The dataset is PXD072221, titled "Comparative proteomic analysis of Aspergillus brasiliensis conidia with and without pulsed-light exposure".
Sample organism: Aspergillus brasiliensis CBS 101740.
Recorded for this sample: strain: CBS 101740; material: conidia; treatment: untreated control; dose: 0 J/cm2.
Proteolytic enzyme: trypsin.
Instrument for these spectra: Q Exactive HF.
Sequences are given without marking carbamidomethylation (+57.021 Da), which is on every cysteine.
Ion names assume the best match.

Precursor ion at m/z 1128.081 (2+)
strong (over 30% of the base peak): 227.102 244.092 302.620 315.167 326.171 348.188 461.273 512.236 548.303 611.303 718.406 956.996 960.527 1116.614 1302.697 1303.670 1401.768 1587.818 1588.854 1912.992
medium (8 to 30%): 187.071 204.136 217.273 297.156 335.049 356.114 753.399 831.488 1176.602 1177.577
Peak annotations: y(2) 204.14, y(4) 348.19, y(5) 461.27, y(6) 548.30, y(8) 718.41, y(9) 831.49, y(10) 960.53, y(12) 1116.61, y(13) 1302.70, y(14) 1401.77, y(16) 1587.82, y(19) 1912.99, y(19)++ 957.00, b(2) 187.07, b(3) 244.09, int PE 227.10, int LGSG 315.17, int VPE 326.17, int PEVGE 512.24, int PEVGEV 611.30
Peptide call: GEGVPEVGEVWGVELGLSLGSGK - 0.99
Calculated monoisotopic mass: 2254.1481 Da; Bond coverage: 14 of 22; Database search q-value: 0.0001; Source protein: Peptidase M24 domain-containing protein (ASPBRDRAFT_210969, A0A1L9U6A5); Position in protein: 235-257; Species: Aspergillus brasiliensis; Order not shown by the fragments: G1-E2, P5-V7, G8-E9, G12-V13, G16-L17, G20-S21, G22-K23